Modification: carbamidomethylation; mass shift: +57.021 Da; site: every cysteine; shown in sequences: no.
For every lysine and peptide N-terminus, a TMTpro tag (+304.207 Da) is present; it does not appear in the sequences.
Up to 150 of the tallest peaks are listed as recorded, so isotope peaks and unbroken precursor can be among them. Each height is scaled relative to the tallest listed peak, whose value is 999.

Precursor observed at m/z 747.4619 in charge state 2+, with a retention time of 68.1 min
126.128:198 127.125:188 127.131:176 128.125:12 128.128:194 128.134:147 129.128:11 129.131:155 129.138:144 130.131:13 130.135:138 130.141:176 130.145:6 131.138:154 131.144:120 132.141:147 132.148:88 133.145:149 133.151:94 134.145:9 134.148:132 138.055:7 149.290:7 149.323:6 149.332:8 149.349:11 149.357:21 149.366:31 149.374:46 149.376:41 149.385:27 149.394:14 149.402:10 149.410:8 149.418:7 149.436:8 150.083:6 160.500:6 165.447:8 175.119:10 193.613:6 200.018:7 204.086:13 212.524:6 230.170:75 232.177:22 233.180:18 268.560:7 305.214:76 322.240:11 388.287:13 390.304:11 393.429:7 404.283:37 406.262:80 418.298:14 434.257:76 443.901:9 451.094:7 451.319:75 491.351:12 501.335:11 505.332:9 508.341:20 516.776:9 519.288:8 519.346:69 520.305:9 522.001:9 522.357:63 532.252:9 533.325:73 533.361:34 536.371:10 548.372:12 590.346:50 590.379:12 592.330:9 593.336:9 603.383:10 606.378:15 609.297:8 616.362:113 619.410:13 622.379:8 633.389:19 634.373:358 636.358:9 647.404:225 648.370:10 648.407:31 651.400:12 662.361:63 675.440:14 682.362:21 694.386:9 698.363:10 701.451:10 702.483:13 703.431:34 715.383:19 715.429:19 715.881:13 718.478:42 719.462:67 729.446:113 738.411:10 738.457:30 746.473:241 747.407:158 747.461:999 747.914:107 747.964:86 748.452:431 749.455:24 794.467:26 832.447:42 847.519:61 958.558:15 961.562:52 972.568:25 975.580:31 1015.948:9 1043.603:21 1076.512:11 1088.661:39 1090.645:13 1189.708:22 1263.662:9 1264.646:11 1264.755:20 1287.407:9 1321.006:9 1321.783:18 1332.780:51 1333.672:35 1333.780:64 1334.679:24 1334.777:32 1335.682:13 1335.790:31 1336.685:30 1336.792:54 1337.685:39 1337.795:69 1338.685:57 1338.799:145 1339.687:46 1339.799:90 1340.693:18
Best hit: TIQVPEAK (0.98)
PTMs: only the fixed ones; Elemental formula: C55[13C]14H118N12[15N]4O19; Calculated monoisotopic mass: 1492.9110 Da; Precursor mass error: -1.2 ppm; Share of listed intensity explained: 59%; Bonds covered: 6 of 7; Protein: Brefeldin A-inhibited guanine nucleotide-exchange protein 3 (ARFGEF3, Q5TH69); Residues: 1747-1754; Measured neutral mass: 1492.909 Da; Order taken from the database: V4-P5
Peak identities: 126.128 tag reporter | 127.125 tag reporter | 127.131 tag reporter | 128.125 tag reporter | 128.128 tag reporter | 128.134 tag reporter | 129.128 tag reporter | 129.131 tag reporter | 129.138 tag reporter | 130.131 tag reporter | 130.135 tag reporter | 130.141 tag reporter | 130.145 tag reporter | 131.138 tag reporter | 131.144 tag reporter | 132.141 tag reporter | 132.148 tag reporter | 133.145 tag reporter | 133.151 tag reporter | 134.145 tag reporter | 134.148 tag reporter | 305.214 tag ion | 406.262 b1 | 451.319 y1 | 491.351 a2 | 501.335 b2-H2O | 505.332 y2-NH3 | 519.346 b2 | 522.357 y2 | 619.410 a3 | 633.389 y3-H2O | 634.373 y3-NH3 | 647.404 b3 | 648.407 b3 M+1 | 651.400 y3 | 729.446 b4-NH3 | 738.457 prec-H2O++ | 747.461 prec++ | 747.964 prec++ M+1 | 847.519 y5 | 958.558 y6-NH3 | 972.568 b6 | 975.580 y6 | 1043.603 b7 | 1088.661 y7

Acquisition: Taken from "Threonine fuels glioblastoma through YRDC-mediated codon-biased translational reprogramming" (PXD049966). Origin (species): Homo sapiens. Cell pellets lysed in NP-40 buffer with protease and phosphatase inhibitors; 50 µg protein trypsin-digested, TMTpro labelled, fractionated, and analysed on an Orbitrap Fusion Lumos with MS2 acquisition. Conditions of this sample: strain: GSC456; material: glioblastoma stem cells; health: glioblastoma; fraction: 04. Proteolysis: trypsin. Spectra were recorded on Orbitrap Fusion Lumos using HCD fragmentation.